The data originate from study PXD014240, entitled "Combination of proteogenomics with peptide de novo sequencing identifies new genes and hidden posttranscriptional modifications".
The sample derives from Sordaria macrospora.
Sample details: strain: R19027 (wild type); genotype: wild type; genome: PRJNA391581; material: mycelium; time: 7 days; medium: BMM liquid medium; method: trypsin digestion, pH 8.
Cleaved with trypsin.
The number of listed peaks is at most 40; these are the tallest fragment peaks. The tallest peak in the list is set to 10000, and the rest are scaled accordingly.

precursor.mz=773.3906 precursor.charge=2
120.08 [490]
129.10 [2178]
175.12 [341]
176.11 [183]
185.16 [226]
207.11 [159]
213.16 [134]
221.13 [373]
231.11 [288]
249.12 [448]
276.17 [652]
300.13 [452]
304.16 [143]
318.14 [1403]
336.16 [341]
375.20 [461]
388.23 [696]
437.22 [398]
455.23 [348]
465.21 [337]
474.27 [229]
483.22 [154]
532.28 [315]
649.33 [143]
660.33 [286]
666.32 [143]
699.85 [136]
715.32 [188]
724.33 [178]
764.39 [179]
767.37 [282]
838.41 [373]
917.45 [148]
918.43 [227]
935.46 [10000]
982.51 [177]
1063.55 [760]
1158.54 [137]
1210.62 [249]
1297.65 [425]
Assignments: 175.12 (y1), 388.23 (y3), 666.32 (y5), 767.37 (y6), 838.41 (y7), 935.46 (y8), 1063.55 (y9), 532.28 (y9²⁺), 1210.62 (y10), 1297.65 (y11), 649.33 (y11²⁺), 249.12 (b2), 336.16 (b3), 483.22 (b4), 1158.54 (b10), 917.45 (y8-H2O), 918.43 (y8-NH3), 231.11 (b2-H2O), 318.14 (b3-H2O), 465.21 (b4-H2O), 221.13 (a2), 455.23 (a4), 764.39 (precursor-H2O²⁺), 276.17 (int. FK), 120.08 (imm F)
Top candidate: FTSFKPATYDVNR
Probability correct: 99%
Also possible: none found
Mods: none
Theoretical neutral mass: 1544.7623 Da
Error: +2.8 ppm
Share of listed intensity explained: 78%
Backbone bonds with an ion: 9 of 12
Taxon: Sordaria macrospora